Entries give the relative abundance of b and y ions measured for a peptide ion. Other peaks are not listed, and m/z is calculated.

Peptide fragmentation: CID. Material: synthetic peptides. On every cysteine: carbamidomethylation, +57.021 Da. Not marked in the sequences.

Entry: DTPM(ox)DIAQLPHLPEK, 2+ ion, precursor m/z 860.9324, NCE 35
373.208=210 = y3
461.170=10 = b4
486.292=70 = y4
576.197=20 = b5
623.351=30 = y5
689.281=80 = b6
704.369=50 = y12++
720.404=450 = y6
723.358=20 = b13++
752.895=1000 = y13++
760.318=40 = b7
787.880=20 = b14++
803.419=330 = y14++
833.488=270 = y7
888.377=40 = b8
961.547=70 = y8
1001.461=170 = b9
1032.584=290 = y9
1145.668=90 = y10
1235.573=40 = b11
1260.695=40 = y11
1348.657=190 = b12
1574.752=10 = b14

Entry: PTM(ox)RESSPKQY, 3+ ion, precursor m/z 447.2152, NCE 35
182.081=222 = y1
199.108=74 = b2
268.147=111 = y4++
310.140=148 = y2
316.147=111 = b5++
355.179=74 = y6++
359.663=185 = b6++
403.179=259 = b7++
419.701=444 = y7++
438.235=111 = y3
497.751=74 = y8++
515.753=1000 = b9++
535.287=185 = y4
571.269=556 = y9++
579.782=667 = b10++
621.793=593 = y10++
622.320=593 = y5
631.287=37 = b5
709.352=74 = y6
718.319=74 = b6
805.351=185 = b7

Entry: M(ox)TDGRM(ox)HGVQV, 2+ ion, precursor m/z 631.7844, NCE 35
246.145=111 = y2
249.090=37 = b2
364.117=74 = b3
431.171=37 = b7++
450.229=74 = y8++
459.681=148 = b8++
507.743=74 = y9++
509.216=222 = b9++
539.294=74 = y5
573.245=1000 = b10++
577.240=148 = b5
724.275=74 = b6
861.334=259 = b7
899.452=185 = y8
918.356=74 = b8
1014.479=37 = y9
1017.424=407 = b9

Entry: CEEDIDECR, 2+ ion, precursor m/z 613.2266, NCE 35
290.081=299 = b2
335.150=208 = y2
419.123=260 = b3
464.192=247 = y3
468.690=26 = y7++
534.150=312 = b4
579.219=1000 = y4
647.234=260 = b5
692.303=325 = y5
762.261=130 = b6
807.330=532 = y6
891.304=78 = b7
936.373=870 = y7
1051.334=26 = b8
1065.415=26 = y8

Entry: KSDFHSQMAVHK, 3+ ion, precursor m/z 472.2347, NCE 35
147.113=45 = y1
284.172=45 = y2
308.148=91 = b5++
331.161=114 = b3
351.664=68 = b6++
357.192=45 = y6++
383.240=91 = y3
400.708=227 = y7++
415.693=114 = b7++
454.277=705 = y4
516.732=45 = b9++
542.771=318 = y9++
566.266=45 = b10++
585.318=159 = y5
600.285=91 = y10++
615.289=159 = b5
634.796=773 = b11++
643.801=1000 = y11++
702.321=23 = b6
713.376=45 = y6
800.408=68 = y7

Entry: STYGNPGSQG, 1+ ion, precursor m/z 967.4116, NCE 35
352.150=40 = b3
409.172=10 = b4
445.204=1000 = y5
523.215=30 = b5
559.247=50 = y6
616.269=50 = y7
620.267=20 = b6
677.289=40 = b7
764.321=120 = b8
779.332=130 = y8
892.380=320 = b9

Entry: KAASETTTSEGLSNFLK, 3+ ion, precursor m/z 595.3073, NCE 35
260.197=58 = y2
261.158=12 = y4++
271.176=12 = b3
358.208=35 = b4
361.216=35 = y6++
389.727=58 = y7++
395.701=35 = b8++
407.265=81 = y3
439.217=35 = b9++
454.248=81 = y8++
487.251=58 = b5
497.764=151 = y9++
503.738=477 = b10++
521.308=372 = y4
532.249=395 = b11++
548.288=70 = y10++
588.299=58 = b6
608.340=732 = y5
632.307=209 = b13++
649.335=23 = y12++
689.346=163 = b7
713.857=12 = y13++
721.424=221 = y6
762.862=279 = b15++
778.446=709 = y7
790.394=209 = b8
792.891=105 = y15++
819.404=1000 = b16++
828.410=23 = y16++
877.426=105 = b9
907.488=116 = y8
994.520=58 = y9
1006.469=58 = b10
1063.490=93 = b11

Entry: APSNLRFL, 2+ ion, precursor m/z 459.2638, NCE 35
169.097=100 = b2
256.129=20 = b3
279.170=80 = y2
320.182=10 = b6++
370.172=40 = b4
375.219=70 = y6++
393.716=90 = b7++
423.745=1000 = y7++
435.271=160 = y3
483.256=30 = b5
548.355=120 = y4
639.357=60 = b6
662.398=90 = y5
749.430=300 = y6
786.426=20 = b7
846.483=20 = y7

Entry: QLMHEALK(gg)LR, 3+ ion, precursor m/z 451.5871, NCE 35
175.119=170 = y1
242.150=40 = b2
265.674=190 = y3++
288.203=780 = y2
320.150=30 = b5++
322.216=300 = y4++
355.668=250 = b6++
357.735=180 = y5++
373.190=30 = b3
412.210=40 = b7++
422.256=200 = y6++
490.785=160 = y7++
510.249=80 = b4
530.341=1000 = y3
533.279=80 = b8++
556.306=540 = y8++
589.821=40 = b9++
612.848=60 = y9++
639.292=40 = b5
643.425=590 = y4
710.329=30 = b6
714.462=290 = y5
823.413=90 = b7
843.505=70 = y6

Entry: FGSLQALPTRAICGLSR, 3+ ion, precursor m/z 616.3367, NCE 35
205.097=30 = b2
292.129=70 = b3
388.708=20 = y7++
405.213=50 = b4
432.257=40 = y4
466.758=20 = y8++
517.282=20 = y9++
533.272=90 = b5
536.301=40 = b10++
565.809=780 = y10++
571.819=60 = b11++
592.287=140 = y5
604.309=180 = b6
622.351=110 = y11++
628.362=20 = b12++
657.869=650 = y12++
705.371=20 = y6
708.377=20 = b13++
717.393=130 = b7
721.898=1000 = y13++
776.408=30 = y7
778.440=270 = y14++
814.446=10 = b8
821.956=310 = y15++
850.467=210 = y16++